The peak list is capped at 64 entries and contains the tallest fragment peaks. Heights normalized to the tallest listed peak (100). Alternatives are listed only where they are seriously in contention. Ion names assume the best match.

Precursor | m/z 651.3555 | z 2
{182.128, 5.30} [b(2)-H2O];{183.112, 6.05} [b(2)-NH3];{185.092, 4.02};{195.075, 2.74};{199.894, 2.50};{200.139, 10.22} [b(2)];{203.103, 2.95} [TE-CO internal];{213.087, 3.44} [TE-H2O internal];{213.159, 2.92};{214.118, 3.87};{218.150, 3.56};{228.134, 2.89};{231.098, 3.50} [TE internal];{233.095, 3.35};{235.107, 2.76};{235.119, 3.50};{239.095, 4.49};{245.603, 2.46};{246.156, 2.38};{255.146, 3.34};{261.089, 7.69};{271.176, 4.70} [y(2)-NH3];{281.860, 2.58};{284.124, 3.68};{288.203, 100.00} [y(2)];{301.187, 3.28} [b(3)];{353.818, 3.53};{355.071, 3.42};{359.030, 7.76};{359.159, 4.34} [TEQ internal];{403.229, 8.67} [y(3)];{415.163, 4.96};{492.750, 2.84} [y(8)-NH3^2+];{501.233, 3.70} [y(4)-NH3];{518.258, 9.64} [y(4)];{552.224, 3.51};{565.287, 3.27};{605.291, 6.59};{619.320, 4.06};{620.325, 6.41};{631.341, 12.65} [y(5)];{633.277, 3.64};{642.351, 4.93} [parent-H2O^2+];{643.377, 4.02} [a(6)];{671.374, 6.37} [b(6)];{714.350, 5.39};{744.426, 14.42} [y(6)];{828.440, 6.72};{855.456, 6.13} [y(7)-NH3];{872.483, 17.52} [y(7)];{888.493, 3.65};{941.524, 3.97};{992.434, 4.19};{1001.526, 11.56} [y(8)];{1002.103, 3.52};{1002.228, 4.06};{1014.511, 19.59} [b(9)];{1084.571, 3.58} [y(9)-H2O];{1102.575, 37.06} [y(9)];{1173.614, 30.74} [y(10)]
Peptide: KATEQLIDDIR
Reliability: 99%
Competing matches: none
PTMs: none; Precursor error: -1.7 ppm; Share of listed intensity explained: 71%; Bonds covered: 9 of 10; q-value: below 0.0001; Protein's organism: Chlorobaculum tepidum; Order taken from the database: I10-R11

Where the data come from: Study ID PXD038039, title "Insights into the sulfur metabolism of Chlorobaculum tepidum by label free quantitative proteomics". The sample was sourced from Chlorobaculum tepidum TLS. Sample conditions: material: whole cell lysate; time: 20 hours post incubation. Enzyme: trypsin. The experiment used HCD for fragmentation.